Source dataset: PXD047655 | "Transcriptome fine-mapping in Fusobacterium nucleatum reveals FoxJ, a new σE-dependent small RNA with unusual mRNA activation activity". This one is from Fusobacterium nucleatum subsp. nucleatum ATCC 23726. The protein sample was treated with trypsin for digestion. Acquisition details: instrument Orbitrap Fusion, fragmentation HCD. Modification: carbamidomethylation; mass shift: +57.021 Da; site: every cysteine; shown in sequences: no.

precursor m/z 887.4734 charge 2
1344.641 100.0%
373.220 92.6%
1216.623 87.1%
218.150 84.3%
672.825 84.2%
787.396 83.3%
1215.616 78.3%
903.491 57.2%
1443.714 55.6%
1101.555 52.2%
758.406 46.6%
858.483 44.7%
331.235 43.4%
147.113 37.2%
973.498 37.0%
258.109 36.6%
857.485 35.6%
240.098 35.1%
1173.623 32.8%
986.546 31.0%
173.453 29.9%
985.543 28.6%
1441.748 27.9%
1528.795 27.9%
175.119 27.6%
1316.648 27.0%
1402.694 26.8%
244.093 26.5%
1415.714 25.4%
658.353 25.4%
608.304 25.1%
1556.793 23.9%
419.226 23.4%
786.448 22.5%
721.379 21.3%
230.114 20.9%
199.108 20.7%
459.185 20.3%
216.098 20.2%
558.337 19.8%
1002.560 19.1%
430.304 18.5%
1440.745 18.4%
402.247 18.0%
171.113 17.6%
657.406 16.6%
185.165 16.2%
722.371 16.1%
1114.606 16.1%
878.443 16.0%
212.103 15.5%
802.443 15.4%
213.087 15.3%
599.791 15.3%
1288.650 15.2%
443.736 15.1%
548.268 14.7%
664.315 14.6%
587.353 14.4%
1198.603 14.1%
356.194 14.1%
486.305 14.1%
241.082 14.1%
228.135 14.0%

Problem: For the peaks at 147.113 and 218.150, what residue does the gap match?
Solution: Gap: 71.037 | Match: alanine (A) | Residue mass: 71.037

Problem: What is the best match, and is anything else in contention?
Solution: RTGETLEVSQNEVIAK
Assignment confidence: 99%

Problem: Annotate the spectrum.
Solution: 147.113 (y1), 218.150 (y2), 331.235 (y3), 430.304 (y4), 658.353 (b6), 787.396 (b7), 443.736 (b8++), 973.498 (b9), 1101.555 (b10), 608.304 (b11++), 1344.641 (b12), 672.825 (b12++), 1443.714 (b13), 1556.793 (b14), 1441.748 (y13-H2O), 721.379 (y13-H2O++), 599.791 (b11-NH3++), 664.315 (b12-NH3++), 1316.648 (a12), 1415.714 (a13), 1528.795 (a14), 216.098 (int(SQ)), 244.093 (int(NE)), 459.185 (int(SQNE))